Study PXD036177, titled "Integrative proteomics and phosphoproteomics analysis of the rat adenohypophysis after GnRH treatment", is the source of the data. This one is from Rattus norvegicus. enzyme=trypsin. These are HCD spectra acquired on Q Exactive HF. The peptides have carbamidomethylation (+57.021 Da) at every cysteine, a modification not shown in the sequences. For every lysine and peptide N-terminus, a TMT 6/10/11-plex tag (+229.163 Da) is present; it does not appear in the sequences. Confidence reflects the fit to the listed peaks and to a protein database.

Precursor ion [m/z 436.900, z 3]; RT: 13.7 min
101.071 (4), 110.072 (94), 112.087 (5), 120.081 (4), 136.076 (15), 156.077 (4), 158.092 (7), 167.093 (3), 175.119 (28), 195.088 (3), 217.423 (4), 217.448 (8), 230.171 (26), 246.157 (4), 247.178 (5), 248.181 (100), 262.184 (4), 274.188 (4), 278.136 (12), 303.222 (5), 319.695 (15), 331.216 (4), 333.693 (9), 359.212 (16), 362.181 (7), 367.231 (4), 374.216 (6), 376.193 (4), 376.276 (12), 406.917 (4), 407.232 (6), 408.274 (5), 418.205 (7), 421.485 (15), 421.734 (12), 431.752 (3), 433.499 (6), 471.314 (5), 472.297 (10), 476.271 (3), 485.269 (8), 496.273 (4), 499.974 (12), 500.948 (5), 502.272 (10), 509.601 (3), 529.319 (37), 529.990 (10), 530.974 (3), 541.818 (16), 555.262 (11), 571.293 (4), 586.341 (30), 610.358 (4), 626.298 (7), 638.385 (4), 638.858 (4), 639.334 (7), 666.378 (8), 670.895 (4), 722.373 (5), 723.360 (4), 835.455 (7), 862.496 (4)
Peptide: LGADPAHQDR
Confidence: very strong
Calculated mass: 1307.6785 Da | Share of listed intensity explained: 35% | Cleavages seen: 6 of 9 | Source protein: NF-kappa-B inhibitor-like protein 1 (Nfkbil1, Q8R2H1) | Species: Rattus norvegicus | Neutral mass: 1307.678 Da | Order not shown by the fragments: L1-A3, Q8-D9
Peak annotations: immonium H at 110.072, b(4) at 586.341, y(1) at 175.119, tag ion at 230.171, y(4)(2+) at 278.136, y(4) at 555.262, y(3) at 418.205, y(6)(2+) at 362.181, y(1)-17 at 158.092, y(5) at 626.298, immonium R-17 at 112.087, b(3) at 471.314, y(6) at 723.360, immonium Q at 101.071